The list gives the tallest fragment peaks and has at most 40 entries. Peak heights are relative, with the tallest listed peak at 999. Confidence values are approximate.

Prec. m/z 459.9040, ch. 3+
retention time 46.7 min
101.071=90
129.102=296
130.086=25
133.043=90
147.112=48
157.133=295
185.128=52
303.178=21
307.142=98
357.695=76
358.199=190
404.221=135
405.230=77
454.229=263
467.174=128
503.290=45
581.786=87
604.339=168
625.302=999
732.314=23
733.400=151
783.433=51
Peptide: KSDRPTLIC(+57.02)C(+57.02)K
Certainty: 0.99
Elemental formula: C56H100N18O18S2 | Precursor error: -0.2 ppm | Share of listed intensity explained: 60% | Bonds covered: 5 of 10 | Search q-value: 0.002 | Protein: Transketolase (tktA, Q88D62) | Protein positions: 233-243 | Taxon: Pseudomonas putida | Measured neutral mass: 1376.690 Da | Stretches of unproven order: D3-I8
Fragment matches: 129.102 (y1-H2O), 130.086 (y1-NH3), 133.043 (C(cam) immonium), 147.112 (y1), 307.142 (y2), 454.229 (p-NH3+++), 467.174 (y3), 581.786 (y9++), 625.302 (y10++)

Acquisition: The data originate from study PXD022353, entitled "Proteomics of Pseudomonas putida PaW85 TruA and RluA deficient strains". This one is from Pseudomonas putida KT2440. Recorded for this sample: strain: PaW85 (KT2440 isogenic); material: whole cells; genotype: truA deletion; medium: M9 glucose + casamino acids; time: mid-log phase. Protease used: trypsin. Acquisition was done on LTQ Orbitrap XL.